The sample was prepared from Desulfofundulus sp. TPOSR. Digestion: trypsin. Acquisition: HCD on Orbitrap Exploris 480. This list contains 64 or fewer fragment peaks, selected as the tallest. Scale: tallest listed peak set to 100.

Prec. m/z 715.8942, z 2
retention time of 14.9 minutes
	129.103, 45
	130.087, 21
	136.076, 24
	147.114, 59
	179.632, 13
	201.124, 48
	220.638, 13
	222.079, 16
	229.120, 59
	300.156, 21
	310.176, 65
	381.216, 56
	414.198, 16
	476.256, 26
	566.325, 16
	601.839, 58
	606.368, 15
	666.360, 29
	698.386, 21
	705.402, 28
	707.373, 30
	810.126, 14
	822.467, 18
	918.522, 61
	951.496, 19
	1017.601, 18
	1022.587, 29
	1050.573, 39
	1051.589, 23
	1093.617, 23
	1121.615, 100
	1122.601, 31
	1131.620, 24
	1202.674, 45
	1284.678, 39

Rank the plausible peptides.
VEANVGRPQVAYK
How sure: secure

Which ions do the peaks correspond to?
129.103: y1-H2O; 130.087: y1-NH3; 136.076: imm Y; 147.114: y1; 201.124: a2; 229.120: b2; 300.156: b3; 310.176: y2; 381.216: y3; 414.198: b4; 476.256: b9++; 566.325: y10++; 601.839: y11++; 666.360: y12++; 705.402: y6; 707.373: prec-NH3++; 918.522: y8; 951.496: b9; 1017.601: y9; 1022.587: a10; 1050.573: b10; 1093.617: a11; 1121.615: b11; 1131.620: y10; 1202.674: y11; 1284.678: b12

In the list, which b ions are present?
b2, b3, b4, b9, b10, b11 and b12.

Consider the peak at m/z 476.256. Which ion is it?
The m/z 476.256 peak is b9++, meaning the first 9 residues (VEANVGRPQ), charge 2+.